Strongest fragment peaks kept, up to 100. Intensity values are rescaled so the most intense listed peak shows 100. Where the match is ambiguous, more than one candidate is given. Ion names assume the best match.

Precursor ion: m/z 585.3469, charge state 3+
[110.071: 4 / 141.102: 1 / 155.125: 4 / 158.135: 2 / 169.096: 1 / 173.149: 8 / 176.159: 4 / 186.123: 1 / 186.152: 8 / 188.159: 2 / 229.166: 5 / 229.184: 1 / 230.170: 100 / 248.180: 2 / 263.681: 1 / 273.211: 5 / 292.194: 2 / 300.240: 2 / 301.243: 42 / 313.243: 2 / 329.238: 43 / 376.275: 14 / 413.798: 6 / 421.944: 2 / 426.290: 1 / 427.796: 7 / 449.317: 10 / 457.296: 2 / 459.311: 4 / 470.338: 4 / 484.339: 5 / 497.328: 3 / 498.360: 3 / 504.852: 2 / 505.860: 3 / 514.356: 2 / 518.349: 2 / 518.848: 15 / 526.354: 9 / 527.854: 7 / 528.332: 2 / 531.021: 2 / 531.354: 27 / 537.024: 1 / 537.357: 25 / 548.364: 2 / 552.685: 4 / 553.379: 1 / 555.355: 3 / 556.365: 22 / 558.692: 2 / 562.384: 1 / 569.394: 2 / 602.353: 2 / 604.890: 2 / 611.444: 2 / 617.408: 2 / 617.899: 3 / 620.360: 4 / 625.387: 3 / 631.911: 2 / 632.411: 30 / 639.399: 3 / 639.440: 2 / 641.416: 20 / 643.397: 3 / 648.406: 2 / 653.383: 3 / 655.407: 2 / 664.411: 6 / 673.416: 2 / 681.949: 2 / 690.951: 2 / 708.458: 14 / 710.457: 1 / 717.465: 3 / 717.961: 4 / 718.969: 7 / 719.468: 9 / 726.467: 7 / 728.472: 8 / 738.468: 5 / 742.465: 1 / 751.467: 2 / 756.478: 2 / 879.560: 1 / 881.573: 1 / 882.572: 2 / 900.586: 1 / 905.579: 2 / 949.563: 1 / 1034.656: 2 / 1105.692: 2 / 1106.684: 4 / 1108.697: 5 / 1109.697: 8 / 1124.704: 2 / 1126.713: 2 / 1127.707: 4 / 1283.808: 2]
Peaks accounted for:
376.275 y1 +K(+229.16)
620.360 y3 +PM(+15.99)
329.238 b1 +(+229.16)-V
426.290 b2 +P
497.328 b3 +A
427.796 b4 2+ +K(+229.16)
484.339 b5 2+ +L
459.311 y2-CH4SO
556.365 y3-CH4SO
602.353 y3-H2O
664.411 y8-H3PO4 2+
518.848 b6-H3PO4 2+
301.243 a1
552.685 parent-H3PO4 3+
526.354 PAK(+229.16) internal
639.440 PAK(+229.16)L internal
230.170 tag ion
Proposed sequence: (+229.16)-VPAK(+229.16)LS(+79.97)PM(+15.99)K(+229.16) 0.99
Mods: a TMT 6/10/11-plex tag on the N-terminus, a TMT 6/10/11-plex tag on K4, phosphorylation on S6, oxidation on M8 and a TMT 6/10/11-plex tag on K9
Chemical formula: C68[13C]12H140N14[15N]3O21PS
Matched intensity: 44%
Backbone bonds with an ion: 7 of 8
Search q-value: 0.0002
Source protein: Nuclear pore complex protein Nup214 (NUP214, P35658)
Measured neutral mass: 1753.019 Da
Residues whose order the peaks leave open: P7-M8

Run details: Origin (species): Homo sapiens. Protease: trypsin. The peptides were measured on Q Exactive.